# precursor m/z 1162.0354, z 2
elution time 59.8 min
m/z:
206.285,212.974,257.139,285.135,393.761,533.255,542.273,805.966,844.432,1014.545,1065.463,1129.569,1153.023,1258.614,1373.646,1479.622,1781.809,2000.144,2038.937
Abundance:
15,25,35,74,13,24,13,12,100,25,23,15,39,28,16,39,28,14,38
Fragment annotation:
533.26 y4
844.43 y7
1014.55 y9
1129.57 y10
1258.61 y11
1373.65 y12
1781.81 y16
2038.94 y19
285.14 b2
542.27 b5
1065.46 b10
1479.62 b14
257.14 a2
1153.02 precursor-H2O 2+
Best candidate: HFSGLSGTYDEDAVPTLSPC(+71.04)R
Certainty: 0.90
PTMs: propionamide on C20; Precursor mass error: -1.0 ppm; Intensity explained: 86%; Backbone bonds with an ion: 8 of 20; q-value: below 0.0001; Source protein: Cytochrome b-c1 complex subunit 1, mitochondrial (UQCRC1, P31800); Location: 249-269

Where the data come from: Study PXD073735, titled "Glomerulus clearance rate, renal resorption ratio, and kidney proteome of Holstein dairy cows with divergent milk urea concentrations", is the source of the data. Organism of origin: Bos taurus. Sample conditions: strain: German Holstein; material: kidney cortex and medulla; medium: total mixed ration, 15% crude protein. Cleaved with trypsin. Source instrument: Q Exactive HF.